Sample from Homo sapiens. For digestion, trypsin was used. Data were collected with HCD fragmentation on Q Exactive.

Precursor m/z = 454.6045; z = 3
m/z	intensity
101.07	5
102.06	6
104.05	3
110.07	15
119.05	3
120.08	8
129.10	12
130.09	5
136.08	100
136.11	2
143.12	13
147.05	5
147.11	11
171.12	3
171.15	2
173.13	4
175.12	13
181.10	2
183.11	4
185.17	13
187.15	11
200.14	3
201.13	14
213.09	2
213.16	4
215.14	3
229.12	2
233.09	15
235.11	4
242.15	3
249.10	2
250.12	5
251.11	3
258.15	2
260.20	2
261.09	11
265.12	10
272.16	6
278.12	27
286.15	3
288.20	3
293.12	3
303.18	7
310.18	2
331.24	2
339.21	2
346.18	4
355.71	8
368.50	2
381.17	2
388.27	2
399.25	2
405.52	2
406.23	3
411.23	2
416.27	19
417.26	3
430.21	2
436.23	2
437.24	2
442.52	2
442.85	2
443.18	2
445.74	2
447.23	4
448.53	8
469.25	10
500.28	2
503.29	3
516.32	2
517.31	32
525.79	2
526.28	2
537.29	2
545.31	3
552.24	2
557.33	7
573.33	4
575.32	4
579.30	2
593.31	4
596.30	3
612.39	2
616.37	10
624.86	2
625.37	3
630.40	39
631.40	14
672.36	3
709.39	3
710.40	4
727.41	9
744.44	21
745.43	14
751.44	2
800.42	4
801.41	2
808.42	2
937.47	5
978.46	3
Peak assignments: imm H (110.07), a2 (185.17), y1-H2O (129.10), y1 (147.11), y8^2+ (469.25), y5 (557.33), imm E (102.06), y1-NH3 (130.09), y8 (937.47), imm Q (101.07), y7 (800.42), y10^2+ (575.32), b2 (213.16), y6 (672.36), y11^2+ (624.86), y3 (331.24), y2 (260.20), y9^2+ (525.79)
Peptide call: IVVIHQDPEALK [90%]
Precursor mass error: +14.8 ppm
Matched intensity: 16%
Bond coverage: 10 of 11
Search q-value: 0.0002
Taxon: Homo sapiens